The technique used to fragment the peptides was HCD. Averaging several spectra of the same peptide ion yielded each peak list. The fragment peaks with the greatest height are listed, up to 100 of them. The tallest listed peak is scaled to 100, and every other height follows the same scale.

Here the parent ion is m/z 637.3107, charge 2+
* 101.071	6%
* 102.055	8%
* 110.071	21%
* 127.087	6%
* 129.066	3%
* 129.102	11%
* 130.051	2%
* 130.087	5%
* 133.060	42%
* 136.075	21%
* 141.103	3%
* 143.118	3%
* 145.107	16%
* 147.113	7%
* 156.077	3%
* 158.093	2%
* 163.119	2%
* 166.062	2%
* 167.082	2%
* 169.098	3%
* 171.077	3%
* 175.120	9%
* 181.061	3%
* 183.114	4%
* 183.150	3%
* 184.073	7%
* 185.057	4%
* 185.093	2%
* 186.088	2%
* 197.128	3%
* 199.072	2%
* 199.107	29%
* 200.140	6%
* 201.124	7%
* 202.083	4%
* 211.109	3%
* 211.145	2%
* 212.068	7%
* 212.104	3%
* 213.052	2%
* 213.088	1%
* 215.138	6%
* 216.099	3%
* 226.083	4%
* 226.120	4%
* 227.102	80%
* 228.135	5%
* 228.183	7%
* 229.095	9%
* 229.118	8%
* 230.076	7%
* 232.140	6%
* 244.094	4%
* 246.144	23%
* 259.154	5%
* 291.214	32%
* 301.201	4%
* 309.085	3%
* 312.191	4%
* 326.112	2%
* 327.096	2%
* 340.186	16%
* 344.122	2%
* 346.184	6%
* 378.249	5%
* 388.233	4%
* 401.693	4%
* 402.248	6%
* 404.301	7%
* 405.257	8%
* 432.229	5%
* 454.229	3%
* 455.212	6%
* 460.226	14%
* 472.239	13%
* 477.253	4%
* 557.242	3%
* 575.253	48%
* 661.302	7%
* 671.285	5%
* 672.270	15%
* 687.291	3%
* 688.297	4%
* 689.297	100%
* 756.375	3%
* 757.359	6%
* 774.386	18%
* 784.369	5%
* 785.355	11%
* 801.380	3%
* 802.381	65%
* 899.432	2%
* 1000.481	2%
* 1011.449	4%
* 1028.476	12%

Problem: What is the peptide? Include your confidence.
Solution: (+144.10)-SNNDNLPEIN
Estimated confidence: very strong

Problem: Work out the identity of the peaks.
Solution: 133.060 y1+, 246.144 y2+, 472.239 y4+, 232.140 b1+, 346.184 b2+, 460.226 b3+, 575.253 b4+, 689.297 b5+, 802.381 b6+, 899.432 b7+, 1028.476 b8+, 228.135 y2-H2O+, 229.118 y2-NH3+, 454.229 y4-H2O+, 455.212 y4-NH3+, 557.242 b4-H2O+, 671.285 b5-H2O+, 672.270 b5-NH3+, 784.369 b6-H2O+, 785.355 b6-NH3+, 1011.449 b8-NH3+, 432.229 a3+, 661.302 a5+, 774.386 a6+, 1000.481 a8+, 183.150 internal LP-CO, 199.107 internal PE-CO, 202.083 internal ND-CO, 211.145 internal LP, 227.102 internal PE, 229.095 internal NN, 230.076 internal ND, 340.186 internal LPE, 344.122 internal NND, 102.055 imm. E, 145.107 cleaved tag

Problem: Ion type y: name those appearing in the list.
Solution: y1, y2 and y4.

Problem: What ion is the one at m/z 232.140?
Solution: The ion at m/z 232.140 is b1+, corresponding to the first residue (S), charge 1+.